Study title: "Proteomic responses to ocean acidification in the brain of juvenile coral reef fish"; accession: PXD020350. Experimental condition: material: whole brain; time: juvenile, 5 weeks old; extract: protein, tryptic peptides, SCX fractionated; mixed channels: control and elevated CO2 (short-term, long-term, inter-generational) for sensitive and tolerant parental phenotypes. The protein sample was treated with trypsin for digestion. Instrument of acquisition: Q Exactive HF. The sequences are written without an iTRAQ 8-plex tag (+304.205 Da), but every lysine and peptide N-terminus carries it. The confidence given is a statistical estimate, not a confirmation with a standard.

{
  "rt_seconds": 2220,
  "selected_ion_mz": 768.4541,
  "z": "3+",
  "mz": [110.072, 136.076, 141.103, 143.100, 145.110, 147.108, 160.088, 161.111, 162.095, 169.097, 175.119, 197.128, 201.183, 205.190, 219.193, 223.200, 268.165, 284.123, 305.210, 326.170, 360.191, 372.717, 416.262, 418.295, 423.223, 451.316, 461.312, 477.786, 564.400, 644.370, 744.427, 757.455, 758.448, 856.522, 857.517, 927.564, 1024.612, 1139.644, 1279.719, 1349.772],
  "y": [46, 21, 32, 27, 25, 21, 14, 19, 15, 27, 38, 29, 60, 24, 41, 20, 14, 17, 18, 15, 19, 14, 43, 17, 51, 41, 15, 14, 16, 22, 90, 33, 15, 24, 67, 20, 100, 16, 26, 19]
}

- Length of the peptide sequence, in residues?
  It contains 18 residues.

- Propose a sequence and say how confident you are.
  1. RPADIPPIDPAVLLDLQR	99%

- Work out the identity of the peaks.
  141.10 PA-CO internal; 169.10 PA internal; 175.12 y1; 268.17 PAV internal; 284.12 PAD internal; 305.21 tag ion; 326.17 DIP internal; 372.72 b4 2+; 416.26 y3; 423.22 DIPP internal; 461.31 b1; 477.79 b6 2+; 644.37 y5; 744.43 b4; 757.46 y6; 856.52 y7; 857.52 b5; 927.56 y8; 1024.61 y9; 1139.64 y10; 1279.72 b9; 1349.77 y12

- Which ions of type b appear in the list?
  b1, b4, b5, b6 and b9.

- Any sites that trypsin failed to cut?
  Zero.